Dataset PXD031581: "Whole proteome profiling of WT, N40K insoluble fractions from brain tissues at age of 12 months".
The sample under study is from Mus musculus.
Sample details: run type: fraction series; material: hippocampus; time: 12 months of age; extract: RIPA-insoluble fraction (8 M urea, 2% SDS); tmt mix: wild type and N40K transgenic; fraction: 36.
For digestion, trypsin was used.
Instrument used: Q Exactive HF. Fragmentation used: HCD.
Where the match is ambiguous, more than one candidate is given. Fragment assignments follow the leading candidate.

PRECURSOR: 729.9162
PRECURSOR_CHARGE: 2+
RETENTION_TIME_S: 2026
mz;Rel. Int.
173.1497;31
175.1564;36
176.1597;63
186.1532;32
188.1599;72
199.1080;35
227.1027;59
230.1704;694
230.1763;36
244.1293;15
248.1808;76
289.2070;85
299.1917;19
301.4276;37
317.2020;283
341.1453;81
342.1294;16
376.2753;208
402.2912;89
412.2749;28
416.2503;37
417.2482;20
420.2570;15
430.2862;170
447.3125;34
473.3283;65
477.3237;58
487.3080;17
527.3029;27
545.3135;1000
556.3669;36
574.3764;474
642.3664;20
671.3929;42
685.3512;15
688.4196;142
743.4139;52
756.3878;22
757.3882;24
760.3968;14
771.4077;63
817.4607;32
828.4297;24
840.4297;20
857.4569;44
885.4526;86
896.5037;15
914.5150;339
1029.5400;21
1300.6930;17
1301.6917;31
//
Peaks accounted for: 199.11: internal PE-28, 227.10: internal PE, 230.17: intact tag, 289.21: a1, 317.20: b1, 342.13: internal DPE, 376.28: y1, 402.29: a2, 412.27: b2-18, 430.29: b2, 527.30: b3-18, 545.31: b3, 642.37: b4, 671.39: y4-17, 688.42: y4, 743.41: a5, 771.41: b5, 817.46: y5, 896.50: y6-18, 914.52: y6, 1029.54: y7
ID: (+229.16)-SLDPEQPSK(+229.16) (70%)
Measured neutral mass: 1457.818 Da